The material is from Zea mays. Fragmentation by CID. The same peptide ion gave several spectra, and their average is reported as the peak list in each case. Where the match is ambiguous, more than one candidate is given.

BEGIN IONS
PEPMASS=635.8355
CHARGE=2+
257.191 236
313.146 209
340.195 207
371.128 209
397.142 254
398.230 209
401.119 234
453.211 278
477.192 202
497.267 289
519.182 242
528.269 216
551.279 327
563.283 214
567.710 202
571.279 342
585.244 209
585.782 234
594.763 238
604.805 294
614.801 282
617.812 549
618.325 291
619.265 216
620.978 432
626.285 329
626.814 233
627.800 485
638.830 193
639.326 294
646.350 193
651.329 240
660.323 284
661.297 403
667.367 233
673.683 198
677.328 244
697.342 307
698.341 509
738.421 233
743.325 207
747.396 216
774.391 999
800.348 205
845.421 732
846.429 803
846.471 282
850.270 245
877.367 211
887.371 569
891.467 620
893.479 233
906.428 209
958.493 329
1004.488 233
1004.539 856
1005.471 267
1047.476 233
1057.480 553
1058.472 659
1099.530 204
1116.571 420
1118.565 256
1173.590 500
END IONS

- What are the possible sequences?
  PGGTIALTDNSPK
Est. probability: 0.99
Could also be: -

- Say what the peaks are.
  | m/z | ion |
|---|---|
| 313.146 | b4 |
| 497.267 | b6 |
| 626.814 | precursor-H2O²⁺ |
| 661.297 | y6 |
| 774.391 | y7 |
| 845.421 | y8 |
| 958.493 | y9 |
| 1099.530 | y11-NH3 |
| 1116.571 | y11 |
| 1173.590 | y12 |

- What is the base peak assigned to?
  The annotation at m/z 774.391 is y7, which stands for the last 7 residues (LTDNSPK), charge 1+.

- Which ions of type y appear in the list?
  y6, y7, y8, y9, y11 and y12.

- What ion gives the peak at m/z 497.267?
  What appears at m/z 497.267 is b6, namely the first 6 residues (PGGTIA), charge 1+.

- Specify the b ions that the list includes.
  b4 and b6.